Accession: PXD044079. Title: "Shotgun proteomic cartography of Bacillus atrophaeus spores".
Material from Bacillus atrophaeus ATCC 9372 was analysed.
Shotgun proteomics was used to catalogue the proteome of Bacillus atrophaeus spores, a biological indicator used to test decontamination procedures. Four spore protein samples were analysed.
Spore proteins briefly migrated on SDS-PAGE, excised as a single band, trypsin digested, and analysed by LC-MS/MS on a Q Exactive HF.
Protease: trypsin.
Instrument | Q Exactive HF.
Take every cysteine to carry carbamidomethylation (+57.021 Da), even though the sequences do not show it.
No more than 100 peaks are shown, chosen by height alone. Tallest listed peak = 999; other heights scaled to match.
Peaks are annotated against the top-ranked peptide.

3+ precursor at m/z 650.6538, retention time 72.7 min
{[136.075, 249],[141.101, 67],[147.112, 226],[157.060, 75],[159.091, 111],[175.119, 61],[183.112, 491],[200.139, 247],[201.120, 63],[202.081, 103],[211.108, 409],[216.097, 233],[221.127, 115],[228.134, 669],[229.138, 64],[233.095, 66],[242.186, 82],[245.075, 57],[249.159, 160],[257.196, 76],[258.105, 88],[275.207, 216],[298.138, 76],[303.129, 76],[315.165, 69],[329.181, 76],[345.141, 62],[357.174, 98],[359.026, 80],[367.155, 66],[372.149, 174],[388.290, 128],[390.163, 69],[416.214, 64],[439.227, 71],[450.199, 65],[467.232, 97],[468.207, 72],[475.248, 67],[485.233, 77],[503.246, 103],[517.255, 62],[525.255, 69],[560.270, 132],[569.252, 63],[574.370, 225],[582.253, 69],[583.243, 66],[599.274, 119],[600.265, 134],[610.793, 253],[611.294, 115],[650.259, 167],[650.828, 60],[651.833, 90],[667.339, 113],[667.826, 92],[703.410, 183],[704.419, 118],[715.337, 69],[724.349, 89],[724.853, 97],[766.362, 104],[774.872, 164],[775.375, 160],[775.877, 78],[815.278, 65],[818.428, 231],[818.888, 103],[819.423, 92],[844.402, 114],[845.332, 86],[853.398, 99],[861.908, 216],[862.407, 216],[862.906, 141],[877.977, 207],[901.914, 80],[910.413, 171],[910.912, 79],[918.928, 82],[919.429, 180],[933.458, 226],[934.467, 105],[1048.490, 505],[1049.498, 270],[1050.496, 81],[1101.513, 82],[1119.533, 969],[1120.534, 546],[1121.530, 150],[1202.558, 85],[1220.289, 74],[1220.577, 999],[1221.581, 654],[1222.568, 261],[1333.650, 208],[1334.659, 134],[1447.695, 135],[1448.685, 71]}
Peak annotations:
  147.112 y1
  159.091 immonium W
  200.139 a2
  202.081 int(NS)
  211.108 b2-NH3
  216.097 int(TN)
  228.134 b2
  229.138 b2 M+1
  242.186 int(LK)
  245.075 int(DE)
  257.196 y2-H2O
  275.207 y2
  298.138 b3-NH3
  303.129 int(STN)
  315.165 b3
  329.181 int(TNL)
  388.290 y3
  390.163 int(NSST)
  416.214 int(STNL)
  467.232 y7(2+)
  475.248 a5
  485.233 b5-H2O
  503.246 b5
  560.270 y9(2+)
  574.370 y4
  599.274 b6-H2O
  600.265 b6-NH3
  610.793 y10(2+)
  611.294 y10(2+) M+1
  667.339 y11(2+)
  703.410 y5
  704.419 y5 M+1
  715.337 y12-H2O(2+)
  724.349 y12(2+)
  724.853 y12(2+) M+1
  766.362 y13-NH3(2+)
  774.872 y13(2+)
  775.375 y13(2+) M+1
  775.877 y13(2+) M+2
  818.428 y6
  853.398 y15-NH3(2+)
  861.908 y15(2+)
  862.407 y15(2+) M+1
  862.906 y15(2+) M+2
  910.413 y16-NH3(2+)
  910.912 y16-NH3(2+) M+1
  918.928 y16(2+)
  933.458 y7
  934.467 y7 M+1
  1048.490 y8
  1049.498 y8 M+1
  1050.496 y8 M+2
  1101.513 y9-H2O
  1119.533 y9
  1120.534 y9 M+1
  1121.530 y9 M+2
  1202.558 y10-H2O
  1220.577 y10
  1221.581 y10 M+1
  1333.650 y11
  1334.659 y11 M+1
  1447.695 y12
Matches:
1. LNSSTNLTADDDEWLKK (99%)
Modified residues: none; Molecular formula: C83H132N22O32; Precursor mass error: +0.9 ppm; Cleavages seen: 16 of 16; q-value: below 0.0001; Protein's organism: Bacillus atrophaeus; Measured neutral mass: 1948.940 Da; Order not shown by the fragments: none